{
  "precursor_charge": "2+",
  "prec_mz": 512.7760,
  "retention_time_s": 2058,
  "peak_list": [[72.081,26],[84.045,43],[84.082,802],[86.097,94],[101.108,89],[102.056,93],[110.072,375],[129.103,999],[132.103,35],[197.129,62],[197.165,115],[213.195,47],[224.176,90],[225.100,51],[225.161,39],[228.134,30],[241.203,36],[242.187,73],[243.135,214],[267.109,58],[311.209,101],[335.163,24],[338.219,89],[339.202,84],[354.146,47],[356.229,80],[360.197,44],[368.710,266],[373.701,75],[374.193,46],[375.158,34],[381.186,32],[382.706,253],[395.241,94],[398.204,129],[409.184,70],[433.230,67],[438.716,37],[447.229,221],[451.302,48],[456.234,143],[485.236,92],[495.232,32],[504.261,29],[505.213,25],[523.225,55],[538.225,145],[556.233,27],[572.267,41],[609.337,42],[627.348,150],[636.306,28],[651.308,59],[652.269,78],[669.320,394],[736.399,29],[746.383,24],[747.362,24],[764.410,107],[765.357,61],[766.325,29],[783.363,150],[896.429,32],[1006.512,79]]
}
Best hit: KLNPSSHEL, probability 99%
Calculated monoisotopic mass: 1023.5349 Da
Precursor error: +2.5 ppm
Share of listed intensity explained: 63%
Backbone bonds with an ion: 7 of 8
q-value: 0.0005
Protein's organism: Homo sapiens
Fragment ions: 84.045 [imm(E-H2O)]; 84.082 [imm(K-NH3)]; 86.097 [imm(L/I)]; 101.108 [a1]; 102.056 [imm(E)]; 110.072 [imm(H)]; 132.103 [y1]; 224.176 [b2-H2O]; 225.100 [int. SH]; 225.161 [b2-NH3]; 228.134 [int. LN]; 242.187 [b2]; 243.135 [y2-H2O]; 267.109 [int. HE]; 335.163 [y6 2+]; 338.219 [b3-H2O]; 339.202 [b3-NH3]; 356.229 [b3]; 373.701 [b7-H2O 2+]; 374.193 [b7-NH3 2+]; 382.706 [b7 2+]; 398.204 [y3]; 409.184 [int. PSSH]; 438.716 [b8-NH3 2+]; 447.229 [b8 2+]; 485.236 [y4]; 504.261 [precursor-NH3 2+]; 538.225 [int. PSSHE]; 572.267 [y5]; 609.337 [b6-H2O]; 627.348 [b6]; 651.308 [y6-H2O]; 669.320 [y6]; 764.410 [b7]; 765.357 [y7-H2O]; 783.363 [y7]

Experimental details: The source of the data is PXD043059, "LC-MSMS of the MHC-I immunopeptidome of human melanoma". The sample originates from Homo sapiens. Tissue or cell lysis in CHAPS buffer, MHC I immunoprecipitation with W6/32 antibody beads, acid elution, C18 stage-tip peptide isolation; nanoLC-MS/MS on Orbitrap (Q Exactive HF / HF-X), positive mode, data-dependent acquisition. Proteolytic digestion was not part of the sample preparation.